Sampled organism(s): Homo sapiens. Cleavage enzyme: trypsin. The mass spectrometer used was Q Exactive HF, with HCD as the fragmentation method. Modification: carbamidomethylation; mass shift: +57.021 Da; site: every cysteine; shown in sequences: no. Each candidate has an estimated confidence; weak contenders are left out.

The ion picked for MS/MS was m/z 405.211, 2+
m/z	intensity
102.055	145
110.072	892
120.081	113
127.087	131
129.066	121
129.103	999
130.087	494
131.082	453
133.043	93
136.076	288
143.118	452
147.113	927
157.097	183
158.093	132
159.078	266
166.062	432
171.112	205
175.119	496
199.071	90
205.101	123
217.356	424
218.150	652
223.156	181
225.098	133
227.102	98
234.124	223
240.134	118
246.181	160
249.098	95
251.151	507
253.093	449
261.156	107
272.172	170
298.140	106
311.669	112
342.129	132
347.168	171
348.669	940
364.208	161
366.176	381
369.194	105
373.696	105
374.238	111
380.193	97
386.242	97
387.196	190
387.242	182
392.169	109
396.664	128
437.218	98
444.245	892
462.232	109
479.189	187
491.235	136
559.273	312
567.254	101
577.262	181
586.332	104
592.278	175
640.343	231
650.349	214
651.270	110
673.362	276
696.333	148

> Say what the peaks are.
147.113 -> y1+ +K, 218.150 -> y2+ +A, 444.245 -> y4+ +PE, 559.273 -> y5+ +D, 696.333 -> y6+ +H, 348.669 -> y6++, 251.151 -> b2+ +IH, 366.176 -> b3+ +D, 592.278 -> b5+ +PE, 129.103 -> y1-H2O+, 130.087 -> y1-NH3+, 223.156 -> a2+, 298.140 -> int. PEA, 342.129 -> int. DPE, 479.189 -> int. HDPE, 102.055 -> imm(E), 110.072 -> imm(H)

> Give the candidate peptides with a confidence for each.
- IHDPEAK (prob. 99%)

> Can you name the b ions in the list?
b2, b3 and b5.

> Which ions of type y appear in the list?
y1, y2, y4, y5 and y6.

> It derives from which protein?
A-type potassium channel modulatory protein DPP6 (DPP6, P42658), residues 143 to 149.

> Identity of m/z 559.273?
That's y5+ at m/z 559.273, in other words the last 5 residues (DPEAK), charge 1+.